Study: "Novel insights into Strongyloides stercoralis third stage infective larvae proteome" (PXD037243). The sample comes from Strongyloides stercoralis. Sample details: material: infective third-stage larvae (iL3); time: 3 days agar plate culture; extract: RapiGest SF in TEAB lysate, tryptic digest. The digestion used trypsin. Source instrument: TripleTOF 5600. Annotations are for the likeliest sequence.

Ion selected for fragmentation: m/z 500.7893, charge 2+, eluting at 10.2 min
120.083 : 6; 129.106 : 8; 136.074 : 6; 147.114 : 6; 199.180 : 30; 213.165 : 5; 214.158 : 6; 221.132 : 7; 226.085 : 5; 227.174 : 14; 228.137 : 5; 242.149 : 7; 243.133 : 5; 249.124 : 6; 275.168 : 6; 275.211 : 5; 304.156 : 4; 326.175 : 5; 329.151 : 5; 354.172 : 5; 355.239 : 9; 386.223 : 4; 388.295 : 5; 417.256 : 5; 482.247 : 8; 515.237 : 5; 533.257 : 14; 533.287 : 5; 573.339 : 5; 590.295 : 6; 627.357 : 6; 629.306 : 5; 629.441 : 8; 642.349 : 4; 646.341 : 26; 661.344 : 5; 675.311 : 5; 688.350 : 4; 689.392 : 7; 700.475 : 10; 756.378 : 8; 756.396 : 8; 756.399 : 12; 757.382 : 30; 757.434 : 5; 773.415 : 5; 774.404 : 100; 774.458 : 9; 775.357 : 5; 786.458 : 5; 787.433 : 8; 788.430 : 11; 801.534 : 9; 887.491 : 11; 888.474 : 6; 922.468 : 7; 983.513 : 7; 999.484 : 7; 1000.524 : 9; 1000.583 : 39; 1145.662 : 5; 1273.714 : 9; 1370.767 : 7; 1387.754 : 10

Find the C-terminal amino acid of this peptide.
K = lysine.

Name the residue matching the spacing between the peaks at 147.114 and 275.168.
Gap: 128.054 | Match: glutamine (Q) | Residue mass: 128.059

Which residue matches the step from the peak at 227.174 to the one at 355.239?
The separation is 128.065, consistent with glutamine (Q) at residue mass 128.059.

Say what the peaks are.
  147.114 y1 +K
  275.168 y2 +Q
  533.257 y4 +EE
  646.341 y5 +L
  774.404 y6 +Q
  887.491 y7 +I
  227.174 b2 +LI
  355.239 b3 +Q
  515.237 y4-H2O
  629.306 y5-NH3
  756.396 y6-H2O
  757.382 y6-NH3
  199.180 a2
  214.158 int IQ-CO
  242.149 int IQ
  243.133 int LE

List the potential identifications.
LIQLEEQK
Conf.: confident

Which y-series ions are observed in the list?
y1, y2, y4, y5, y6 and y7.

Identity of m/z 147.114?
The annotation at m/z 147.114 is y1, which stands for the last residue (K), charge 1+.

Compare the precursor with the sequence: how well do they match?
Referenced to the computed m/z of 500.7873, the error is +4.0 ppm.